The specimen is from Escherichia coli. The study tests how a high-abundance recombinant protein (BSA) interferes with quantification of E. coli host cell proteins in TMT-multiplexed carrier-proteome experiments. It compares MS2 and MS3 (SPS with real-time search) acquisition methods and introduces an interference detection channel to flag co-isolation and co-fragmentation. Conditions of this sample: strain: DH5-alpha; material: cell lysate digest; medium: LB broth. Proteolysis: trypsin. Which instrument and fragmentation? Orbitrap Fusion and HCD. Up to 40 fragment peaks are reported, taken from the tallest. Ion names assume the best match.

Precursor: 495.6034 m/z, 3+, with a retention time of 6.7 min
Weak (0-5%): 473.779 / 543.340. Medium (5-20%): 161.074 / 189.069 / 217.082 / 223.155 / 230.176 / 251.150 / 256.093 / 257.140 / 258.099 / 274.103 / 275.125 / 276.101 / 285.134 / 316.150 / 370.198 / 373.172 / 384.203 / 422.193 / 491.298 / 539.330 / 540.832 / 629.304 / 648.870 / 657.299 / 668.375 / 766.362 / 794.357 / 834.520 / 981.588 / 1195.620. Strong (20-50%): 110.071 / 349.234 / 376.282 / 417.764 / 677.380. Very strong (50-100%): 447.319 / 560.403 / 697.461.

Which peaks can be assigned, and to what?
110.071: immonium H, 161.074: a(2), 189.069: b(2), 217.082: int(SE), 223.155: int(HL-CO), 251.150: int(HL), 256.093: int(GSE-H2O), 257.140: int(FH-CO), 274.103: int(GSE), 275.125: int(HH), 276.101: b(3), 285.134: int(FH), 316.150: int(SEV), 349.234: y(4)(2+), 373.172: int(GSEV), 376.282: y(1), 384.203: int(VFH), 417.764: y(5)(2+), 422.193: int(FHH), 447.319: y(2), 491.298: y(6)(2+), 540.832: y(7)(2+), 560.403: y(3), 648.870: y(9)(2+), 668.375: y(10)-H2O(2+), 677.380: y(10)(2+), 697.461: y(4), 834.520: y(5), 981.588: y(6)

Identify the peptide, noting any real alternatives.
MGSEVFHHLAK[+229.1629] - near certain, 99%